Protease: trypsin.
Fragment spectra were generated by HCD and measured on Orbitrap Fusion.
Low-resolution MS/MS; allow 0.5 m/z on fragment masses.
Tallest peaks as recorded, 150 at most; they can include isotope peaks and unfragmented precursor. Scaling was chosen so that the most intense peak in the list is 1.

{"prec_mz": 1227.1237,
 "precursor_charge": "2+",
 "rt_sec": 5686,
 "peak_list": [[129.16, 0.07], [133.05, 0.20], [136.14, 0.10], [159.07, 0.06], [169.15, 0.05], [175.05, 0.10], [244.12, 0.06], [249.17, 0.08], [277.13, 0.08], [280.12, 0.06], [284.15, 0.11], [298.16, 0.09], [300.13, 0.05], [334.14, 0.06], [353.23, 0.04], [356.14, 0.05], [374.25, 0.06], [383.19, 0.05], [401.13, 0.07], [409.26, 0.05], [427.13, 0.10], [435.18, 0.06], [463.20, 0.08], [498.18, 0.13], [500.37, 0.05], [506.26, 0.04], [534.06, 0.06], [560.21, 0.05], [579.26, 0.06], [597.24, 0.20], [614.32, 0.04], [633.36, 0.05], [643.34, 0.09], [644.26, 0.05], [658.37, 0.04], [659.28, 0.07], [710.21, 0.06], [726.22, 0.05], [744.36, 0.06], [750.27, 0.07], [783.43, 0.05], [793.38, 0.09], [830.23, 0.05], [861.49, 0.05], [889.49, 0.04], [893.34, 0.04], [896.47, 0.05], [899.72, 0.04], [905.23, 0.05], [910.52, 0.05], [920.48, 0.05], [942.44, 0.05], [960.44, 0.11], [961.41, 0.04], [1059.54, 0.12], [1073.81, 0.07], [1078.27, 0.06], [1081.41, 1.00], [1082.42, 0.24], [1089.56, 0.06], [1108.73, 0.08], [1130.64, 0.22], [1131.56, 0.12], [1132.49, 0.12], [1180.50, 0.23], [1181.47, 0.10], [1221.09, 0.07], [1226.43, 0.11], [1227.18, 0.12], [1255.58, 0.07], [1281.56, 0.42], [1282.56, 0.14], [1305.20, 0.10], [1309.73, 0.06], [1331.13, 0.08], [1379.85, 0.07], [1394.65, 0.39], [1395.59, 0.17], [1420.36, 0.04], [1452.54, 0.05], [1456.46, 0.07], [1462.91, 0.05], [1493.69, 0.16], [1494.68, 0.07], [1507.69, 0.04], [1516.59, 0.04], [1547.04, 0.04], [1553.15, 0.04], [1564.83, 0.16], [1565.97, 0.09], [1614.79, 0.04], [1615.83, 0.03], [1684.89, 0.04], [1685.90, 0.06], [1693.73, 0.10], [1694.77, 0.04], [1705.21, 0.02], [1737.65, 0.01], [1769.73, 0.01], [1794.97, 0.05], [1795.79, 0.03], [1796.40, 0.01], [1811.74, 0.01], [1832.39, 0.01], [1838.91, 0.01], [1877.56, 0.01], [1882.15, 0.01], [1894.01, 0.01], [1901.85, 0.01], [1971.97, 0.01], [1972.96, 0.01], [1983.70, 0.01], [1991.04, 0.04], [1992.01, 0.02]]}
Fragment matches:
175.05,y1
249.17,a2
277.13,b2
334.14,b3
356.14,y3-H2O
374.25,y3
435.18,a4
463.20,b4
560.21,b5
659.28,b6
750.27,y6
861.49,a8
942.44,b9-H2O
960.44,b9
961.41,b9 13C
1059.54,b10
1081.41,y9
1082.42,y9 13C
1180.50,y10
1181.47,y10 13C
1255.58,b12-H2O
1281.56,y11
1282.56,y11 13C
1394.65,y12
1395.59,y12 13C
1493.69,y13
1494.68,y13 13C
1564.83,y14
1565.97,y14 13C
1685.90,b16-H2O
1693.73,y15
1694.77,y15 13C
1794.97,y16
1795.79,y16 13C
1991.04,y18
1992.01,y18 13C
Ranking:
1. YLGEPVTEAVITVPAYFNDAQR 0.99
Modifications: none | Mass error: +2.2 ppm | Intensity explained: 50% | Bonds covered: 15 of 21